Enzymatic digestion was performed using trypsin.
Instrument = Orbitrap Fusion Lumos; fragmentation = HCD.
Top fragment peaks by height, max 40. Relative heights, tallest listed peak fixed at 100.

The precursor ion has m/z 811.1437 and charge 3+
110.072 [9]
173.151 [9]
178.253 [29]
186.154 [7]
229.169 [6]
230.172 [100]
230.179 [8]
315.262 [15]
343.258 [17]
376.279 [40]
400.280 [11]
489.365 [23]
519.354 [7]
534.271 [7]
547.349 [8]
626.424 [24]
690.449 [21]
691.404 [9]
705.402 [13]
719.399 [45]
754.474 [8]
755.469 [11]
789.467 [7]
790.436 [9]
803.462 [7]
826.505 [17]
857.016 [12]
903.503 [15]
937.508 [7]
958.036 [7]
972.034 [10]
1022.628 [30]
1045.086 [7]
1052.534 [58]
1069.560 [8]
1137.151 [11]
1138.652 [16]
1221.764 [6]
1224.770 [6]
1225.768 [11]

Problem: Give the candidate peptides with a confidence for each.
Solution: [TMT6plex]-LGFGDAFDK[TMT6plex]PVAEHIK[TMT6plex]
Assignment confidence: 99%

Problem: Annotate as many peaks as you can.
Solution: 376.28 [y1+]; 489.37 [y2+]; 626.42 [y3+]; 755.47 [y4+]; 826.51 [y5+]; 1022.63 [y7+]; 690.45 [y8++]; 857.02 [y11++]; 1045.09 [y15++]; 343.26 [b1+]; 400.28 [b2+]; 547.35 [b3+]; 719.40 [b5+]; 790.44 [b6+]; 937.51 [b7+]; 1052.53 [b8+]; 705.40 [b9++]; 803.46 [b11++]; 903.50 [b13++]; 972.03 [b14++]; 315.26 [a1+]; 519.35 [a3+]; 691.40 [a5+]; 534.27 [internal-PVAEH]; 110.07 [imm(H)]; 230.17 [whole tag]

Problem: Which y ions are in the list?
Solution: y1, y2, y3, y4, y5, y7, y8, y11 and y15.